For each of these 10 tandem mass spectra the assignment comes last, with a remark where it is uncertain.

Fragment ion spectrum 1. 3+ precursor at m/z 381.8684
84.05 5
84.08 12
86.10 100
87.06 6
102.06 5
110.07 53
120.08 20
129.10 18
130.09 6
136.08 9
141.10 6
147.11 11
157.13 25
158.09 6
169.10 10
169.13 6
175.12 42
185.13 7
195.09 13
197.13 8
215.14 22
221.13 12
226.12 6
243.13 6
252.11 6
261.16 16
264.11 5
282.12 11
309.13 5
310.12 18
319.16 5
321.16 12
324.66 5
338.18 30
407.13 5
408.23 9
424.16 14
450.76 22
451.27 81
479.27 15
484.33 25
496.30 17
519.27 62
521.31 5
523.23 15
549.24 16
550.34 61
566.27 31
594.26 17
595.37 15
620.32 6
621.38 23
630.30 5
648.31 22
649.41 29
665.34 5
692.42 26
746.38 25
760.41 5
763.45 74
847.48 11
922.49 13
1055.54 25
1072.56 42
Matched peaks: y1 at 175.12, y2 at 338.18, y3 at 451.27, y4 at 550.34, y5 at 649.41, y6 at 763.45, y7++ at 450.76, y8++ at 479.27, y9 at 1072.56, b6 at 594.26, y1-NH3 at 158.09, y2-NH3 at 321.16, y9-NH3 at 1055.54, a6 at 566.27, GH internal at 195.09, HN internal at 252.11, GHN internal at 309.13, N(deam)GH internal at 310.12, N(deam)GHN internal at 424.16, Imm-L/I at 86.10, Imm-N at 87.06, Imm-H at 110.07, Imm-Y at 136.08
Ranked matches:
1. AN(deam)GHNVVIYR: firm
Formula: C50H78N16O15

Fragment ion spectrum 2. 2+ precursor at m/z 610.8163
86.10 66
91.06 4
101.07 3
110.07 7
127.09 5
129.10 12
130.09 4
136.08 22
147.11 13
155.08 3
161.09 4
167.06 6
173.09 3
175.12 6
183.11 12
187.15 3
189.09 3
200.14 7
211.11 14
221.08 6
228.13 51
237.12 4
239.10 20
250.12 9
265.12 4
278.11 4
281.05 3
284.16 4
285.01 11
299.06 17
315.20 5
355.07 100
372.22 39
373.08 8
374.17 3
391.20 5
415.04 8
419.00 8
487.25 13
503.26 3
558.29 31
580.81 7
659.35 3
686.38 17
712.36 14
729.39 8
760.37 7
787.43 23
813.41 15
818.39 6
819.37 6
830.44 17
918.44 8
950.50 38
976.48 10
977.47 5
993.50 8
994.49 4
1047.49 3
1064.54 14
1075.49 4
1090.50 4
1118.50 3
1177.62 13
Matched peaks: y1 at 147.11, y3 at 315.20, y4 at 372.22, y5 at 487.25, y6 at 558.29, y7 at 729.39, y8 at 830.44, y9 at 993.50, b2 at 228.13, b3 at 391.20, y1-H2O at 129.10, y1-NH3 at 130.09, y7-NH3 at 712.36, y8-NH3 at 813.41, y9-NH3 at 976.48, b2-NH3 at 211.11, b3-NH3 at 374.17, a2 at 200.14, GP-CO internal at 127.09, GP internal at 155.08, YT-CO internal at 237.12, NY-CO internal at 250.12, YT internal at 265.12, NY internal at 278.11, Imm-L/I at 86.10, Imm-Y at 136.08
Ranked matches:
1. LNYTK(carb)ADGPAK: good
Formula: C53H85N15O18

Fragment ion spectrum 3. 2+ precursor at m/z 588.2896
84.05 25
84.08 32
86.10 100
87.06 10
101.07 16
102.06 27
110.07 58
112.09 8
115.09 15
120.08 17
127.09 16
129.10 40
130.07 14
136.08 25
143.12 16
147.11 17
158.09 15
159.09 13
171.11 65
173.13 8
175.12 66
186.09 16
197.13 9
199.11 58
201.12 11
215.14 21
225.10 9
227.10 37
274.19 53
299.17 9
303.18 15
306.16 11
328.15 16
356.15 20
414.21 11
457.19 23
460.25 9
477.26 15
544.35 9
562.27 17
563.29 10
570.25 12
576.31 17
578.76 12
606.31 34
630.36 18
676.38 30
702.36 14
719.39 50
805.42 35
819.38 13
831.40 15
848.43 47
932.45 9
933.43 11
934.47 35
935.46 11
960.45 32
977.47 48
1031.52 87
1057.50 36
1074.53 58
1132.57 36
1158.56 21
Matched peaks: y1 at 175.12, y2 at 306.16, y3 at 477.26, y4 at 606.31, y5 at 719.39, y6 at 848.43, y7 at 977.47, y8 at 1074.53, b2 at 199.11, b3 at 328.15, b4 at 457.19, y1-NH3 at 158.09, y5-NH3 at 702.36, y6-NH3 at 831.40, y7-NH3 at 960.45, y8-NH3 at 1057.50, a2 at 171.11, PE internal at 227.10, PEE internal at 356.15, Imm-E-H2O at 84.05, Imm-L/I at 86.10, Imm-E at 102.06, Imm-R-NH3 at 112.09
Ranked matches:
1. TPEEIEK(carb)MR: good
Formula: C48H82N14O18S

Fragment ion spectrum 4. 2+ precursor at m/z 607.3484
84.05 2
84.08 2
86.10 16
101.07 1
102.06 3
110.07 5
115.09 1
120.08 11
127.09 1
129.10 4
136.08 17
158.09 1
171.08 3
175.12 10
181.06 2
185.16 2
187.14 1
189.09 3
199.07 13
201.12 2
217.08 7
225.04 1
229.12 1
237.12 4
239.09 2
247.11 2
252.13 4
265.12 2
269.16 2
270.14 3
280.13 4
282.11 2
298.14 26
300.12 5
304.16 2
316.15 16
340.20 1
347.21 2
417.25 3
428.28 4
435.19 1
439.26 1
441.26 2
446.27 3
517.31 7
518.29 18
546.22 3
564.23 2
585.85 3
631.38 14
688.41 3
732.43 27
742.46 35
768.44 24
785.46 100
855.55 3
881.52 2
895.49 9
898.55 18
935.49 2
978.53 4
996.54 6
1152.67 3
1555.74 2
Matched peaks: y1 at 175.12, y6 at 688.41, y7 at 785.46, y8 at 898.55, b2 at 217.08, b3 at 316.15, y1-NH3 at 158.09, y7-NH3 at 768.44, b2-H2O at 199.07, b3-H2O at 298.14, a1 at 102.06, a2 at 189.09, Imm-E-H2O at 84.05, Imm-L/I at 86.10
Ranked matches:
1. ESVLPK(cam)AVSAR: fair

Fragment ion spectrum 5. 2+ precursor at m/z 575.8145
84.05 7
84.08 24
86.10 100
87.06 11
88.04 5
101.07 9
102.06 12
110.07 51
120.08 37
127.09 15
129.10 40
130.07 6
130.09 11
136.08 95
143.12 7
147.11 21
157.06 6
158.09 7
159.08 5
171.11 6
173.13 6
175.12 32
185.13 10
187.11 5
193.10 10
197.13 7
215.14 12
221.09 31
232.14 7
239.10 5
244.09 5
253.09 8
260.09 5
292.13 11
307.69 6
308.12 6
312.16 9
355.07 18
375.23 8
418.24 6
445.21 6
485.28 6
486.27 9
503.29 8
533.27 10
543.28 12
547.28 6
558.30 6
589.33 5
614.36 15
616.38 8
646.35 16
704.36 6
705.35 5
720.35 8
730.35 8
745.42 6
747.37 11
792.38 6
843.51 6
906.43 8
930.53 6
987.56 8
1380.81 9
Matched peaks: y1 at 147.11, y3 at 375.23, y4 at 503.29, y5 at 616.38, y8 at 843.51, y9 at 930.53, y10 at 987.56, b2 at 221.09, b3 at 308.12, y1-H2O at 129.10, y1-NH3 at 130.09, y4-NH3 at 486.27, y10-H2O++ at 485.28, a2 at 193.10, Imm-Q-NH3 at 84.05, Imm-K-NH3 at 84.08, Imm-L/I at 86.10, Imm-Q at 101.07, Imm-Y at 136.08
Ranked matches:
1. YGSGGLIQGK(carb)K: good
Formula: C50H83N15O16

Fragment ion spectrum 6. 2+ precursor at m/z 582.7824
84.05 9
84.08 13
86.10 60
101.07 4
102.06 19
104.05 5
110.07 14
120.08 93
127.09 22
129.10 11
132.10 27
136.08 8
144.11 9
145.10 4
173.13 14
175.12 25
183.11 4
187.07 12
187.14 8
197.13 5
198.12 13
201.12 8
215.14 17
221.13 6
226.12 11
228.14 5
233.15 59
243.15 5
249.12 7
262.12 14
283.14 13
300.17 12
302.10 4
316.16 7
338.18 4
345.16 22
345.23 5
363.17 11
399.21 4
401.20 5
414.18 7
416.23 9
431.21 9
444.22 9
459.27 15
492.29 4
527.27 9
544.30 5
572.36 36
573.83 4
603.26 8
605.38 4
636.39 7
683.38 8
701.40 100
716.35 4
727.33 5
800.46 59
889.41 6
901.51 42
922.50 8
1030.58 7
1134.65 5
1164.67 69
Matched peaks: y1 at 132.10, y2 at 233.15, b2 at 243.15, b3 at 300.17, b4 at 431.21, b5 at 544.30, b6++ at 316.16, y2-H2O at 215.14, y4-H2O at 401.20, y6-H2O at 603.26, y7-H2O at 716.35, b2-NH3 at 226.12, b3-NH3 at 283.14, b4-NH3 at 414.18, b5-NH3 at 527.27, a1 at 144.11, DGE internal at 302.10, Imm-E-H2O at 84.05, Imm-L/I at 86.10, Imm-E at 102.06, Imm-M at 104.05
Ranked matches:
1. K(carb)AGMLSDGETL: fair
2. (carb)-KAGMLSDGETL: speculative

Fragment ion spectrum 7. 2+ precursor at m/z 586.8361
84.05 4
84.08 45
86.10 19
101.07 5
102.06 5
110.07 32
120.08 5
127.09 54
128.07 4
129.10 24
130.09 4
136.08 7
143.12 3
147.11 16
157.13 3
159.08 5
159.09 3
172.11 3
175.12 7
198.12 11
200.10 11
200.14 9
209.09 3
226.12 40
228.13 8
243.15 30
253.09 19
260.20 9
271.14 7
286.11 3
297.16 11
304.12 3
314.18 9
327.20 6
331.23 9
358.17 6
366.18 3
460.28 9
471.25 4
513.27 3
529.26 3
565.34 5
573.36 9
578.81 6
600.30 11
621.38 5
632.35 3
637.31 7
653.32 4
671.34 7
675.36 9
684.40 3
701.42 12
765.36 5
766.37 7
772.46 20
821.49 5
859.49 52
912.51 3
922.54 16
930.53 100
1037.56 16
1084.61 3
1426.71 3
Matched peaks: y1 at 147.11, y2 at 260.20, y3 at 331.23, y4 at 460.28, y5 at 573.36, y6 at 701.42, y7 at 772.46, y8 at 859.49, y9 at 930.53, b2 at 243.15, b3 at 314.18, y1-H2O at 129.10, y1-NH3 at 130.09, y6-NH3 at 684.40, y10-NH3 at 1084.61, b2-NH3 at 226.12, b3-NH3 at 297.16, AS internal at 159.08, AQ-CO internal at 172.11, AQ internal at 200.10, ASAQ internal at 358.17, Imm-E-H2O at 84.05, Imm-K-NH3 at 84.08, Imm-L/I at 86.10, Imm-Q at 101.07, Imm-E at 102.06
Ranked matches:
1. AK(carb)ASAQLEAIK: good
Formula: C50H89N15O17

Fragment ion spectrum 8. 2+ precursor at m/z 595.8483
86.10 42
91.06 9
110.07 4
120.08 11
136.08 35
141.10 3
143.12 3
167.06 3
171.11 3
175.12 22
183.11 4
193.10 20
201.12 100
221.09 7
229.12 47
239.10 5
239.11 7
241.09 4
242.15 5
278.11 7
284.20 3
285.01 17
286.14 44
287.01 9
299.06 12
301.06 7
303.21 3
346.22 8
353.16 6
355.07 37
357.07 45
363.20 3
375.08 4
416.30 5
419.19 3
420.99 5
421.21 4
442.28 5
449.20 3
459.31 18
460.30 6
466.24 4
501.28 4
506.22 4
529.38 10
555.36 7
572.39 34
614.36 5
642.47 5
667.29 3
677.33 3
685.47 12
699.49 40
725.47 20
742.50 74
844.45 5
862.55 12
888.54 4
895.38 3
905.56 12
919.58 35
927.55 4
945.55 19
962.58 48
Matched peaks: y1 at 175.12, y2 at 346.22, y3 at 459.31, y4 at 572.39, y5 at 685.47, y6 at 742.50, y7 at 905.56, y8 at 962.58, b2 at 229.12, b3 at 286.14, b4 at 449.20, b5 at 506.22, y3-NH3 at 442.28, y4-NH3 at 555.36, y6-NH3 at 725.47, y7-NH3 at 888.54, y8-NH3 at 945.55, a2 at 201.12, a4 at 421.21, LG-CO internal at 143.12, LG internal at 171.11, GY-CO internal at 193.10, GY internal at 221.09, GYG internal at 278.11, GLL internal at 284.20, Imm-L/I at 86.10, Imm-Y at 136.08
Ranked matches:
1. DLGYGLLLK(carb)R: good
Formula: C54H91N15O15

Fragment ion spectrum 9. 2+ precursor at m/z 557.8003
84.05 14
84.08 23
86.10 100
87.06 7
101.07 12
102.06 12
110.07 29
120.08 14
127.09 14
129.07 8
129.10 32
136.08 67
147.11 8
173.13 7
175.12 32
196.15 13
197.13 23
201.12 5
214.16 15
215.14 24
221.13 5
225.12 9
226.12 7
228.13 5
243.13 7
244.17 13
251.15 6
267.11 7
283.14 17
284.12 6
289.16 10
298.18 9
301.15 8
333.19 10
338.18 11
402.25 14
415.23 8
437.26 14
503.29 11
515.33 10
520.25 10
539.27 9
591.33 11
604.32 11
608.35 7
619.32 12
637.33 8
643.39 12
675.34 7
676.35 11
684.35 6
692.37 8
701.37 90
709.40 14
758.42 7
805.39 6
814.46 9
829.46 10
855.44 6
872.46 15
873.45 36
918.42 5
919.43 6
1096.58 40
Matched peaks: y1 at 175.12, y2 at 289.16, y3 at 402.25, y4 at 515.33, y5 at 643.39, y6 at 758.42, y7 at 873.45, y7-H2O at 855.44, b2-NH3 at 225.12, a1 at 101.07, a2 at 214.16, Imm-Q-NH3 at 84.05, Imm-L/I at 86.10, Imm-N at 87.06
Ranked matches:
1. QIDDQLLNR: good
Formula: C46H79N15O17

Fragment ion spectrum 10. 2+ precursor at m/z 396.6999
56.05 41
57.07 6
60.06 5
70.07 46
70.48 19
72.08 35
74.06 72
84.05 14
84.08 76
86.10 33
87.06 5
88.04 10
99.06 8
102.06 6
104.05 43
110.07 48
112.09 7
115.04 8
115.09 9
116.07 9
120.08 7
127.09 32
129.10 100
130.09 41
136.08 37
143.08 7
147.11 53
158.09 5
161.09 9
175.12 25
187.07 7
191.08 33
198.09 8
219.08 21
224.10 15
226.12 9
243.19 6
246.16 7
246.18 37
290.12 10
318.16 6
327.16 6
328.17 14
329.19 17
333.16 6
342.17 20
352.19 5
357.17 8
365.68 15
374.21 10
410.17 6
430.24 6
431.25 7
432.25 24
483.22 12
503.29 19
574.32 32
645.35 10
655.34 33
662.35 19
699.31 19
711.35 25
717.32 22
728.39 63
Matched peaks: y1 at 147.11, y2 at 246.18, y4 at 432.25, y5 at 503.29, y6 at 574.32, y7 at 645.35, b2 at 219.08, b3 at 290.12, y1-H2O at 129.10, y1-NH3 at 130.09, b3-CH4SO at 226.12, b6-CH4SO at 483.22, a2 at 191.08, Imm-V at 72.08, Imm-E-H2O at 84.05, Imm-K-NH3 at 84.08, Imm-E at 102.06, Imm-M at 104.05
Ranked matches:
1. M(ox)AAAGEVK: firm
Formula: C32H57N9O12S

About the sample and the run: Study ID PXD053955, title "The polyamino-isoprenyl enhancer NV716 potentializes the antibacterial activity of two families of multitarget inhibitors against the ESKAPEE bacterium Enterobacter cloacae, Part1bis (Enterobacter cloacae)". The sample analysed here came from Enterobacter cloacae. Digestion protease: trypsin. The instrument was Q Exactive Plus. Fragment peaks have been charge-reduced to 1+ wherever their charge could be determined.